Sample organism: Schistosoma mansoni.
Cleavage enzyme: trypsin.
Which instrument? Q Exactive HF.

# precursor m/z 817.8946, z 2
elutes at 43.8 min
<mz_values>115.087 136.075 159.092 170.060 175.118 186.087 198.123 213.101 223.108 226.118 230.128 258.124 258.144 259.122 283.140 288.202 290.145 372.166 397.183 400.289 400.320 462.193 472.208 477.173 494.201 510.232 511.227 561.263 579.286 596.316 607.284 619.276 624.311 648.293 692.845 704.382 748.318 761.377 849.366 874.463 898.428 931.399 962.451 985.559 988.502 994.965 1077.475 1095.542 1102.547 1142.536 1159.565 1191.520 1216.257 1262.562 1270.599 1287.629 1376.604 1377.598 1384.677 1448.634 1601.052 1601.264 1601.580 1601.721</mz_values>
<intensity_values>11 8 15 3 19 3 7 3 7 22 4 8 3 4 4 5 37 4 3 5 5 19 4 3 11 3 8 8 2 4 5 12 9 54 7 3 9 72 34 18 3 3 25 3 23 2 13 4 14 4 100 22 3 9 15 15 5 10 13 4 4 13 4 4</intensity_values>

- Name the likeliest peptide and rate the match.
  YSPQGNNIISVGDDR
Conf.: high

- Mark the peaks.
  * 175.118 = y1+
* 290.145 = y2+
* 462.193 = y4+
* 561.263 = y5+
* 648.293 = y6+
* 761.377 = y7+
* 874.463 = y8+
* 988.502 = y9+
* 1102.547 = y10+
* 1159.565 = y11+
* 1287.629 = y12+
* 1384.677 = y13+
* 692.845 = y13++
* 1142.536 = y11-NH3+
* 1270.599 = y12-NH3+
* 223.108 = a2+
* 186.087 = internal QG
* 198.123 = internal PQ-CO
* 226.118 = internal PQ
* 283.140 = internal PQG
* 397.183 = internal PQGN
* 511.227 = internal PQGNN
* 624.311 = internal PQGNNI
* 136.075 = immonium Y
Probable co-eluting peptide: WANANDITEFHC[Carbamidomethyl]R, 2+, precursor 817.36. Ions: b2+ 258.124, b3+ 372.166, y3+ 472.208, y4+ 619.276, y5+ 748.318, y6+ 849.366, y7+ 962.451, y8+ 1077.475, y9+ 1191.520, y10+ 1262.562, y11+ 1376.604